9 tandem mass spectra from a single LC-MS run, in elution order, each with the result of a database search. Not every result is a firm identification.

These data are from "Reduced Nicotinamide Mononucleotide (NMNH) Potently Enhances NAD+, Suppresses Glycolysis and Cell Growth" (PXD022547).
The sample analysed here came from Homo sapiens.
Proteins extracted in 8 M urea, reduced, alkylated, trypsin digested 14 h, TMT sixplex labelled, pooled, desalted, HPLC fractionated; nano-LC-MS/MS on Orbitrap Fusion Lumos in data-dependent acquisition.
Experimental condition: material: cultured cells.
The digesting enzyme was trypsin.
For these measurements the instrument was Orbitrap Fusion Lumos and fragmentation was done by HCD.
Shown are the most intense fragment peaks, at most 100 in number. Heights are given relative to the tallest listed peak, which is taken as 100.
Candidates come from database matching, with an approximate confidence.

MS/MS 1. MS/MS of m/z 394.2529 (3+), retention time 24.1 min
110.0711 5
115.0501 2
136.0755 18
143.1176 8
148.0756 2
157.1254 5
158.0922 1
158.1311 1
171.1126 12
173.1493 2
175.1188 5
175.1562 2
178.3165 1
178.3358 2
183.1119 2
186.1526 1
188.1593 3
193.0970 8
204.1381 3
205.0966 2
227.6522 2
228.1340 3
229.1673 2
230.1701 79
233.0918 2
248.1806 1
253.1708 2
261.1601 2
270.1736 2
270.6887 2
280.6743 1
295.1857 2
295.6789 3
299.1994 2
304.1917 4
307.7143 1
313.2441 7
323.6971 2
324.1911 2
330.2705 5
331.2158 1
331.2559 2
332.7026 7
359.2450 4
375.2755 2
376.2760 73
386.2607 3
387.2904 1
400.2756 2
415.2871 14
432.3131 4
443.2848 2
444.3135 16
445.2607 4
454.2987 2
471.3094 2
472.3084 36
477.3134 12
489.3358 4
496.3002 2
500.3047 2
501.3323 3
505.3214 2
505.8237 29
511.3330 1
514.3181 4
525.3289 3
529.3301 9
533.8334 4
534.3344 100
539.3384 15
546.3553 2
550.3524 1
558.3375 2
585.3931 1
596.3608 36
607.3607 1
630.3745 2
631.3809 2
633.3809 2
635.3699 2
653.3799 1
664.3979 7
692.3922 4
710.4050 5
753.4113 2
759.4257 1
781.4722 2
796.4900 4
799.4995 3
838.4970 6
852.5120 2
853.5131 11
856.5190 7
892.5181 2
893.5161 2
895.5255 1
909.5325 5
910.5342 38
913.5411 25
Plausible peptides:
- LGGK[TMT6plex]GYK[TMT6plex] (confidence 99%)
Calculated monoisotopic mass: 1179.7381 Da
Matched intensity: 61%
Bonds covered: 6 of 6
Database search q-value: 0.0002
Residues whose order the peaks leave open: none
Labelled peaks: int. GG 115.0501, Y immonium 136.0755, a2 143.1176, b2 171.1126, b3 228.1340, tag ion 230.1701, y2++ 270.1736, y1-NH3 359.2450, y1 376.2760, int. GK[TMT6plex]-CO 387.2904, int. GK[TMT6plex] 415.2871, int. GGK[TMT6plex] 472.3084, y4++ 477.3134, y5++ 505.8237, int. GGK[TMT6plex]G 529.3301, y6++ 534.3344, y2 539.3384, b4 585.3931, y3 596.3608, int. GK[TMT6plex]GY 635.3699

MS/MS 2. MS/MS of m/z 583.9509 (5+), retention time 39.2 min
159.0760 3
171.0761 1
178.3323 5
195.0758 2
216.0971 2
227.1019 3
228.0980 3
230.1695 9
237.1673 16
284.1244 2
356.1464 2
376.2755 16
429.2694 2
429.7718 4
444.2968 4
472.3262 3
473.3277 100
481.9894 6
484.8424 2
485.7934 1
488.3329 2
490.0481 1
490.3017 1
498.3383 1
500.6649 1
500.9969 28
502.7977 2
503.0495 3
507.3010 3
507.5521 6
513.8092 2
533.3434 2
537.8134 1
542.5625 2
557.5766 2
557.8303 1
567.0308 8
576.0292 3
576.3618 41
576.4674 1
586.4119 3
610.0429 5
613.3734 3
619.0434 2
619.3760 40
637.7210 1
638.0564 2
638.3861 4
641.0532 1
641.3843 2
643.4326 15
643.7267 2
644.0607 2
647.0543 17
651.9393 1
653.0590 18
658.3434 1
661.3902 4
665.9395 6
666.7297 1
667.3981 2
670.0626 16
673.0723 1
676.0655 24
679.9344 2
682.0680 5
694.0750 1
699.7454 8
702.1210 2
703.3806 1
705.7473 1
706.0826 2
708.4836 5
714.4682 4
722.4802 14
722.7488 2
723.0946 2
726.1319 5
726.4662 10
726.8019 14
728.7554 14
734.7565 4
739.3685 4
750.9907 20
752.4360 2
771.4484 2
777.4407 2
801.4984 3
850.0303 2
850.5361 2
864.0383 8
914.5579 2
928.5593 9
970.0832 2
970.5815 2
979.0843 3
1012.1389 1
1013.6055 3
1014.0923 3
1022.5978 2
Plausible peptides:
- K[TMT6plex]K[TMT6plex]PRPPPALGPEETSASAGLPK[TMT6plex] (confidence 60%)
- [TMT6plex]-KK[TMT6plex]PRPPPALGPEETSASAGLPK[TMT6plex] (confidence 40%)
Labelled peaks, taking the likeliest candidate: int. SA 159.0760, int. SAG 216.0971, int. PE 227.1019, tag ion 230.1695, y2++ 237.1673, int. GPE 284.1244, int. PEE 356.1464, y1 376.2755, b8+++ 444.2968, y2 473.3277, b9+++ 481.9894, b4++ 484.8424, b10+++ 500.9969, b11+++ 533.3434, b12+++ 576.3618, y3 586.4119, b13+++ 619.3760, y4 643.4326, b14+++ 653.0590, b8++ 665.9395, b15+++ 682.0680, b16+++ 705.7473, b16+++ isotope 706.0826, y5 714.4682, b9++ 722.4802, b17+++ 734.7565, b10++ 750.9907, b19+++ 777.4407, y6 801.4984, b12++ 864.0383, b13++ 928.5593, b14-H2O++ 970.0832, b14-H2O++ isotope 970.5815, b14++ 979.0843, b15-NH3++ 1014.0923, b15++ 1022.5978

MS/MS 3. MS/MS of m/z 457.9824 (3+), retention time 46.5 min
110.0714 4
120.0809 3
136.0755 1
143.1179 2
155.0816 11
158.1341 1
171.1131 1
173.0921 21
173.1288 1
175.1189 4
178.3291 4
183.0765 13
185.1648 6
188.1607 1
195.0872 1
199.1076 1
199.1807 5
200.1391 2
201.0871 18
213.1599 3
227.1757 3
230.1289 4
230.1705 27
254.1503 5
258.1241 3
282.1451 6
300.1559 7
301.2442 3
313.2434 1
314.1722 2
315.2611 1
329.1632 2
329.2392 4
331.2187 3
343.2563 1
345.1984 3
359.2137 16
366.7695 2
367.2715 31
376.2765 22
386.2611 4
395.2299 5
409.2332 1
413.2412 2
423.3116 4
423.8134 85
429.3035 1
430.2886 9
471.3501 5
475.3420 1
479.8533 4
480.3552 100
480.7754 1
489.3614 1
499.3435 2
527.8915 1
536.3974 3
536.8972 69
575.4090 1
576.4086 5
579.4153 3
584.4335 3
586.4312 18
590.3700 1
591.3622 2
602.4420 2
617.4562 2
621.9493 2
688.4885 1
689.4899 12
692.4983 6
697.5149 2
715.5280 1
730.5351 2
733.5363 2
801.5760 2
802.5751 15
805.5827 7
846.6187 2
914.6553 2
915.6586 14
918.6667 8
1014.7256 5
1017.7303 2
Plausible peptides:
- EAVLLLK[TMT6plex]K[TMT6plex] (confidence 99%)
Calculated monoisotopic mass: 1370.9267 Da
Matched intensity: 68%
Bonds covered: 7 of 7
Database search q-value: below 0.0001
Residues whose order the peaks leave open: none
Labelled peaks: int. AV-CO 143.1179, int. AV 171.1131, a2 173.0921, b2-H2O 183.0765, int. VL-CO 185.1648, int. LL-CO 199.1807, b2 201.0871, int. VL 213.1599, int. LL 227.1757, tag ion 230.1705, b3-H2O 282.1451, b3 300.1559, y2++ 367.2715, y1 376.2765, b4-H2O 395.2299, b4 413.2412, y3++ 423.8134, int. LK[TMT6plex] 471.3501, y4++ 480.3552, y5++ 536.8972, int. LLK[TMT6plex] 584.4335, y6++ 586.4312, y7++ 621.9493, int. LLLK[TMT6plex] 697.5149, y2-H2O 715.5280, y2 733.5363, y3 846.6187

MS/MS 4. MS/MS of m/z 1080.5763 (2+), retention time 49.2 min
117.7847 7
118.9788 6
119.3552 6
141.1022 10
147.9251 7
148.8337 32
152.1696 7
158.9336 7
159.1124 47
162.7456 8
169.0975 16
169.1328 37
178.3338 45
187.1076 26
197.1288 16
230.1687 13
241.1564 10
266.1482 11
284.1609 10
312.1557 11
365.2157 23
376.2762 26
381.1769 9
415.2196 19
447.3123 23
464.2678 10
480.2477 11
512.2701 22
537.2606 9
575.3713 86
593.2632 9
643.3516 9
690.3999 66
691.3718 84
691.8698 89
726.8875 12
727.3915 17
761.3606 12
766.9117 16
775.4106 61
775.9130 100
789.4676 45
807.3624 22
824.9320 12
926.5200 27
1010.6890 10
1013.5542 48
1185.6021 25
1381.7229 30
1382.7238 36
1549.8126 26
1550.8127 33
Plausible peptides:
- SVIDPVPAPVGDSHVDGAAK[TMT6plex] (confidence 99%)
Calculated monoisotopic mass: 2159.1425 Da
Matched intensity: 80%
Bonds covered: 14 of 19
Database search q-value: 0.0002
Residues whose order the peaks leave open: S1-V2, I3-D4, P9-V10, G11-D12, G17-A18
Labelled peaks: a2 159.1124, b2-H2O 169.0975, int. PV-CO 169.1328, b2 187.1076, int. PV 197.1288, tag ion 230.1687, int. PAP 266.1482, int. DPV 312.1557, int. PVPA 365.2157, y1 376.2762, b4 415.2196, y2 447.3123, b5 512.2701, y4 575.3713, int. PVGDSH 593.2632, y5 690.3999, y12++ 691.3718, y12++ isotope 691.8698, y13++ 726.8875, y13++ isotope 727.3915, y14++ 775.4106, y14++ isotope 775.9130, y6 789.4676, y7 926.5200, y8 1013.5542, y10 1185.6021, y12 1381.7229, y12 isotope 1382.7238, y14 1549.8126, y14 isotope 1550.8127

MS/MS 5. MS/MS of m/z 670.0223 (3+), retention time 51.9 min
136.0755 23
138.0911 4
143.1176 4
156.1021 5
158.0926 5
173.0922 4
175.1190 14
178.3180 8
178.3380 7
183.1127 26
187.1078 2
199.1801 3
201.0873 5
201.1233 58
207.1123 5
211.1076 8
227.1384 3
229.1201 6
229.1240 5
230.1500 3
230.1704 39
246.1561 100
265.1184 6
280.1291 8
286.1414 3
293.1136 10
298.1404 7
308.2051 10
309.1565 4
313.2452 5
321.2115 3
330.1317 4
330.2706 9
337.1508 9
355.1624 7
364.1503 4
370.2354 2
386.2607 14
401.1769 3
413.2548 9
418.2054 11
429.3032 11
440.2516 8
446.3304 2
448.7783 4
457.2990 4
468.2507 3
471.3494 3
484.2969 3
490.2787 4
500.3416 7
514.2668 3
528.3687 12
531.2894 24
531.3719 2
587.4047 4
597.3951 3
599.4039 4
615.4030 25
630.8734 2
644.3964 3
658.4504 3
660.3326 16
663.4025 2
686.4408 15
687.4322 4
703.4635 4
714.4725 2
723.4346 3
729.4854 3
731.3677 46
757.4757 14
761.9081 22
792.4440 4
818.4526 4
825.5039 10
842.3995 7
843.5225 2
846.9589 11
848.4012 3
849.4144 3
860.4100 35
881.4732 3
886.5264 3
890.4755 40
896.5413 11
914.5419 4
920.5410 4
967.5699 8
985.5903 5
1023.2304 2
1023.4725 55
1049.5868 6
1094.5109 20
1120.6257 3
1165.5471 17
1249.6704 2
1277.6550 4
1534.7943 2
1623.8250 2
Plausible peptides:
- EVSGIK[TMT6plex]AAYEAELGDAR (confidence 99%)
Calculated monoisotopic mass: 2007.0476 Da
Matched intensity: 75%
Bonds covered: 14 of 16
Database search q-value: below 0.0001
Residues whose order the peaks leave open: E1-V2, G14-D15
Labelled peaks: Y immonium 136.0755, y1-NH3 158.0926, int. EA-CO 173.0922, y1 175.1190, int. VS 187.1078, int. EA 201.0873, a2 201.1233, b2-H2O 211.1076, b2 229.1201, tag ion 230.1704, y2 246.1561, int. YE-CO 265.1184, int. LGD 286.1414, int. YE 293.1136, b3-H2O 298.1404, int. EAE 330.1317, b4-H2O 355.1624, int. AYE 364.1503, y4-NH3 401.1769, b6-H2O++ 413.2548, y4 418.2054, int. K[TMT6plex]A 429.3032, b7-H2O++ 448.7783, b5-H2O 468.2507, int. IK[TMT6plex] 471.3494, b8-H2O++ 484.2969, int. K[TMT6plex]AA 500.3416, y5-NH3 514.2668, int. GIK[TMT6plex] 528.3687, y5 531.2894, int. GIK[TMT6plex]A 599.4039, int. SGIK[TMT6plex] 615.4030, y6 660.3326, int. K[TMT6plex]AAY 663.4025, y7 731.3677, y12++ 761.9081, y13++ 818.4526, b6-H2O 825.5039, y8-H2O 842.3995, b6 843.5225, y14++ 846.9589, y8 860.4100, y15-H2O++ 881.4732, y15++ 890.4755, b7-H2O 896.5413, b7 914.5419, b8-H2O 967.5699, b8 985.5903, y9 1023.4725, y10 1094.5109, y11 1165.5471

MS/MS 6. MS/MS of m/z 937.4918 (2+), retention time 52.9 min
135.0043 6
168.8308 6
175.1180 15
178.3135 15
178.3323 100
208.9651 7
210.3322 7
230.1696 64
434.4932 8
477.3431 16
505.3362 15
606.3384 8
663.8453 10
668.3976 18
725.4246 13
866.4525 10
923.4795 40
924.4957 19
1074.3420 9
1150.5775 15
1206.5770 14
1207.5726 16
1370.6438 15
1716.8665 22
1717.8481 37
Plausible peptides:
- K[TMT6plex]FYGPEGPYGVFAGR (confidence 95%)
Calculated monoisotopic mass: 1872.9726 Da
Matched intensity: 45%
Bonds covered: 7 of 14
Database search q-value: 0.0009
Residues whose order the peaks leave open: K1-F2, P5-E6, P8-Y9, G10-G14
Labelled peaks: y1 175.1180, tag ion 230.1696, a2 477.3431, b2 505.3362, y6 606.3384, b3 668.3976, b4 725.4246, y8 866.4525, y9 923.4795, y12 1206.5770, y12 isotope 1207.5726

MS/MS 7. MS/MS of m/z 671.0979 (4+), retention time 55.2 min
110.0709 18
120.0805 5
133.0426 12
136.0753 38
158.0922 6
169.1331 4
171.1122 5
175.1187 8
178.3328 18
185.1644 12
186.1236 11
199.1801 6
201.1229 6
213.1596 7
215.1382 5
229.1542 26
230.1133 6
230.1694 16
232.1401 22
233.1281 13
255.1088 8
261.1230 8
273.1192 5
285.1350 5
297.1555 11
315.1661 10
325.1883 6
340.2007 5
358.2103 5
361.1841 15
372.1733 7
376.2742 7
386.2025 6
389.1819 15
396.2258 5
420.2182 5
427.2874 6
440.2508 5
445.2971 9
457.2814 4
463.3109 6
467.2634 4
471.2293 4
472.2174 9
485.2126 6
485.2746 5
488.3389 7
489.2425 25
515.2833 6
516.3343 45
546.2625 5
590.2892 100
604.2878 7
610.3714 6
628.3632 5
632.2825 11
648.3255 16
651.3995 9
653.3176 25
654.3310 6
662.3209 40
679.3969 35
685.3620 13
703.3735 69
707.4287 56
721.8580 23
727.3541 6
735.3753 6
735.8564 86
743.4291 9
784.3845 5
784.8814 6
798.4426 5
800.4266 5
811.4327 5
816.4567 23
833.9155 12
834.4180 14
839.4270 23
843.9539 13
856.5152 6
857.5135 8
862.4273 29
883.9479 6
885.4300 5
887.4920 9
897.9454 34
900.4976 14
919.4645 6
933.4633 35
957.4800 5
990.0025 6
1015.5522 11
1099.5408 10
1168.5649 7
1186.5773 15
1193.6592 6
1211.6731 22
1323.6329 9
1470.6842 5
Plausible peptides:
- K[TMT6plex]SAYC[Carbamidomethyl]PYSHFPVGAALLTQEGR (confidence 70%)
- [TMT6plex]-KSAYC[Carbamidomethyl]PYSHFPVGAALLTQEGR (confidence 30%)
Labelled peaks, taking the likeliest candidate: H immonium 110.0709, F immonium 120.0805, C(cam) immonium 133.0426, Y immonium 136.0753, y1-NH3 158.0922, y1 175.1187, int. LT 215.1382, int. TQ 230.1133, tag ion 230.1694, y2 232.1401, int. PY-CO 233.1281, int. PY 261.1230, int. HF 285.1350, int. PVGA 325.1883, b4++ 340.2007, y3 361.1841, int. PVGAA 396.2258, b5++ 420.2182, b2-H2O 427.2874, b2 445.2971, y4-H2O 471.2293, y4-NH3 472.2174, int. PYSH 485.2126, a3 488.3389, y4 489.2425, b3 516.3343, y5 590.2892, int. PYSHF 632.2825, a4 651.3995, b9-H2O++ 653.3176, b9++ 662.3209, b4 679.3969, y6-H2O 685.3620, y6 703.3735, b10++ 735.8564, b11++ 784.3845, b11++ isotope 784.8814, y7-H2O 798.4426, a5 811.4327, y7 816.4567, b12++ 833.9155, b12++ isotope 834.4180, b5 839.4270, b13++ 862.4273, y8 887.4920, b14++ 897.9454, b15++ 933.4633, b16++ 990.0025, y10 1015.5522, b7 1099.5408, b8-H2O 1168.5649, b8 1186.5773, y12-H2O 1193.6592, y12 1211.6731, b9 1323.6329

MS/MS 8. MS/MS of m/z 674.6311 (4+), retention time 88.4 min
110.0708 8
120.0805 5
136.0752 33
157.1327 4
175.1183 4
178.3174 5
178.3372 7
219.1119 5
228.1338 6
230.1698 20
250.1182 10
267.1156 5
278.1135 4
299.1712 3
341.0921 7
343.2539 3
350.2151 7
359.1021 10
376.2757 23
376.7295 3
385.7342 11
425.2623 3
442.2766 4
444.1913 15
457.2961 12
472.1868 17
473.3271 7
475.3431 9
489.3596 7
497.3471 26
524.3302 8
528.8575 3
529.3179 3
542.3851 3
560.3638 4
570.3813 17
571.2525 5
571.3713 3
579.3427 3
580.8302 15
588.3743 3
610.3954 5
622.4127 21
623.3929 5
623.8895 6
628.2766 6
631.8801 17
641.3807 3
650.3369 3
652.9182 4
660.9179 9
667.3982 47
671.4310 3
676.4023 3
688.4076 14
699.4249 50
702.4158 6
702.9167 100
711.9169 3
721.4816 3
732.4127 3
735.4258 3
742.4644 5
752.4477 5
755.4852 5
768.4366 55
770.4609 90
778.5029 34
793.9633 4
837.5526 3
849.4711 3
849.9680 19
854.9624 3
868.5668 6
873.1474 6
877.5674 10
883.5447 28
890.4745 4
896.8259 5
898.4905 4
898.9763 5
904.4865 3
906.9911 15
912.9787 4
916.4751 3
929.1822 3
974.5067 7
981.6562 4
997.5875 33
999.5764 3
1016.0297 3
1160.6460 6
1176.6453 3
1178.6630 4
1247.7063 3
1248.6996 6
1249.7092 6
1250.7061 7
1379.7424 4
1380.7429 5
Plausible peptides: unknown

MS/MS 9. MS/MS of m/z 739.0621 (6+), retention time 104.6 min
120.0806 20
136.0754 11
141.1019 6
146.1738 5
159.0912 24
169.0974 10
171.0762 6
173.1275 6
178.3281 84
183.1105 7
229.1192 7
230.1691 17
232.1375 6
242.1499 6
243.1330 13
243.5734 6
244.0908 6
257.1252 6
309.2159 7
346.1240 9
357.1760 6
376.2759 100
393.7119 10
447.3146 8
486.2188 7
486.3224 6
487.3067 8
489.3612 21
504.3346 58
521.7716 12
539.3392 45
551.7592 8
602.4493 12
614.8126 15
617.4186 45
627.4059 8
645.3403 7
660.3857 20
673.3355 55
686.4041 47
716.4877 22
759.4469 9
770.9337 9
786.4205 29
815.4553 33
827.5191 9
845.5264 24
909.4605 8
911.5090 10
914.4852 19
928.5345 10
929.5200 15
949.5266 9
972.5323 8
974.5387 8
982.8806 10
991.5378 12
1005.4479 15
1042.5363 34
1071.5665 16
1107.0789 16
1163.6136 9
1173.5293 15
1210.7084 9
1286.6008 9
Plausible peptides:
- [TMT6plex]-EANELQQWINEK[TMT6plex]EAALTSEEVGADLEQVEVLQK[TMT6plex] isolated at M+1 (confidence 90%)
Calculated monoisotopic mass: 4427.3316 Da
Matched intensity: 49%
Bonds covered: 11 of 32
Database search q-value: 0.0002
Residues whose order the peaks leave open: E1-E4, W8-A14, L16-V28
Labelled peaks: W immonium 159.0912, int. EV 229.1192, tag ion 230.1691, int. LQ 242.1499, int. EL 243.1330, int. NE 244.0908, int. QQ 257.1252, y3++ 309.2159, int. SEE 346.1240, int. NEL 357.1760, y1 376.2759, int. DLEQ 486.2188, y2-H2O 486.3224, y2-NH3 487.3067, y2 504.3346, y3 617.4186, a4 645.3403, b4 673.3355, y4 716.4877, b5 786.4205, y5-H2O 827.5191, y5 845.5264, b6 914.4852, b7 1042.5363, b14++ 1071.5665, b15++ 1107.0789